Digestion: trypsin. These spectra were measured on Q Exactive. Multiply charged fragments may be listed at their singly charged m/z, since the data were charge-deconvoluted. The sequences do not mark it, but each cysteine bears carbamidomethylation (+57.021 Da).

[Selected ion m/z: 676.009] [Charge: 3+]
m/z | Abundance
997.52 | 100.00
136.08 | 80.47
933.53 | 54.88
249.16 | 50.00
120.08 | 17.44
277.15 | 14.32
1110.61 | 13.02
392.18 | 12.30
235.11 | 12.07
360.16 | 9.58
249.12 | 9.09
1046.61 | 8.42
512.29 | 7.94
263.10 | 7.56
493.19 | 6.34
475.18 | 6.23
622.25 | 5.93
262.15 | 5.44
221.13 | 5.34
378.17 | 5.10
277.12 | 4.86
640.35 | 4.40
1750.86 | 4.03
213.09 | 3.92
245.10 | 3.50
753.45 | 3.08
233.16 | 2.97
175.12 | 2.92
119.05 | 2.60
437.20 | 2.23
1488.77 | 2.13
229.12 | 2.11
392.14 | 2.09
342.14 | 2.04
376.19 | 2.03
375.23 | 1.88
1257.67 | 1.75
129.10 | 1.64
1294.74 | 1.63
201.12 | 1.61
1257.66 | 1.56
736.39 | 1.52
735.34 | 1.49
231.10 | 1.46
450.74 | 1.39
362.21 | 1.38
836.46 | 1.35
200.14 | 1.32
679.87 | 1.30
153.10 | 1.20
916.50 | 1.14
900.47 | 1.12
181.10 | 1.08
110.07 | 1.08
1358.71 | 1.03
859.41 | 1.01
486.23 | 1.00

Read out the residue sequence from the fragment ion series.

Precursor (3+) at m/z 676.009: neutral mass 2025.005 Da.

y ladder (C-terminus first), start = water + proton (19.018):
y1 175.12: +156.10 = R
y2 262.15: +87.03 = S
y3 375.23: +113.08 = L/I
y4 512.29: +137.06 = H
y5 640.35: +128.06 = Q
y7 900.47: +260.12 = a gap that may be L/I + M(+15.99), or P + Y (this step gives no order)
y8 997.52: +97.05 = P
y9 1110.61: +113.09 = L/I
y10 1257.67: +147.06 = F
y11 1358.71: +101.04 = T
Spacing between the final y ion and MH+: 667.30 = a gap, not read here

The b ions, taken from the N-terminus, build up from a proton (1.007):
b2 277.15: +276.14 = a gap that may be L/I + Y (this step gives no order)
b3 392.18: +115.03 = D

From b 392.18, y 1358.71 and the neutral mass: 276.13 = a gap that may be E + F, or L/I + Y (this step gives no order)

From these steps alone: [276.14 Da]D[276.13 Da]TFLP[260.12 Da]QHLSR. Leu and Ile weigh the same, so both are written L.

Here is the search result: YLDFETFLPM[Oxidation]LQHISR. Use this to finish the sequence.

YL weighs 276.147, for the gap of 276.14.
FE weighs 276.111, for the gap of 276.13.
M[Oxidation]L weighs 260.119, for the gap of 260.12.
Peptide mass: 2025.003 Da (calculated).

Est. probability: 99%
Annotated peaks: 997.52 [y8], 136.08 [imm. Y], 933.53 [y8-CH4SO], 249.16 [a2], 120.08 [imm. F], 277.15 [b2], 1110.61 [y9], 392.18 [b3], 235.11 [internal DF-CO], 360.16 [internal FET-H2O], 249.12 [internal TF], 1046.61 [y9-CH4SO], 512.29 [y4], 263.10 [internal DF], 493.19 [internal DFET], 262.15 [y2], 221.13 [internal TF-CO], 378.17 [internal FET], 277.12 [internal FE], 640.35 [y5], 213.09 [internal ET-H2O], 245.10 [internal PM[Oxidation]], 175.12 [y1], 229.12 [internal LD], 392.14 [internal DFE], 376.19 [internal LDF], 375.23 [y3], 1257.67 [y10], 201.12 [internal IS], 231.10 [internal ET], 450.74 [y7++], 362.21 [internal TFL], 679.87 [y11++], 900.47 [y7], 110.07 [imm. H], 1358.71 [y11], 486.23 [internal PM[Oxidation]LQ]